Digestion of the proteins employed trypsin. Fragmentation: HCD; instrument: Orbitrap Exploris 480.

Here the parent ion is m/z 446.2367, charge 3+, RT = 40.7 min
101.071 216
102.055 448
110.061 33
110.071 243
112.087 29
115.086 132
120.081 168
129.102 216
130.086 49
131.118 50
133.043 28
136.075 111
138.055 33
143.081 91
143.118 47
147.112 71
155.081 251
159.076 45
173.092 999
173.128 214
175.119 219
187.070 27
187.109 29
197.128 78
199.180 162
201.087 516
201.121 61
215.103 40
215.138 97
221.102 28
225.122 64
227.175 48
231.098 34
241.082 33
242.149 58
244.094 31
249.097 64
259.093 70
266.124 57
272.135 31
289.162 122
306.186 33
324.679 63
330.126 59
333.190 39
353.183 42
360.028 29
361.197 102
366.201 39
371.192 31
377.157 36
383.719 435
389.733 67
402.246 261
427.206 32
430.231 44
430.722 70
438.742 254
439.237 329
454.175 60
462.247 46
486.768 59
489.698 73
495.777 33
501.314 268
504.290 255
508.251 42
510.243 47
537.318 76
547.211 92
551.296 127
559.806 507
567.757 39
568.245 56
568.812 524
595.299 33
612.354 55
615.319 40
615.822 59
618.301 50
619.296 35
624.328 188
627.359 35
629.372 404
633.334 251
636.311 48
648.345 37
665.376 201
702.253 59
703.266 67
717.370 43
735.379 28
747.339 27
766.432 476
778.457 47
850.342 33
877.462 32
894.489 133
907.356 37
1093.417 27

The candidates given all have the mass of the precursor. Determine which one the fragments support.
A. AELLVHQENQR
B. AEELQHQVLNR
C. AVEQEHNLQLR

The answer is B, AEELQHQVLNR.

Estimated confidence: high, 99%
Peak identities: 101.071: immonium Q | 102.055: immonium E | 110.071: immonium H | 112.087: immonium R-NH3 | 173.092: a2 | 175.119: y1 | 201.087: b2 | 231.098: int EE-CO | 241.082: int EE-H2O | 242.149: int LQ | 259.093: int EE | 266.124: int QH | 272.135: y2-NH3 | 289.162: y2 | 330.126: b3 | 353.183: int ELQ-H2O | 371.192: int ELQ | 383.719: y6^2+ | 402.246: y3 | 439.237: y7-NH3^2+ | 495.777: y8-NH3^2+ | 501.314: y4 | 504.290: y8^2+ | 508.251: int ELQH | 559.806: y9-H2O^2+ | 568.812: y9^2+ | 624.328: y10-H2O^2+ | 629.372: y5 | 633.334: y10^2+ | 766.432: y6 | 877.462: y7-NH3 | 894.489: y7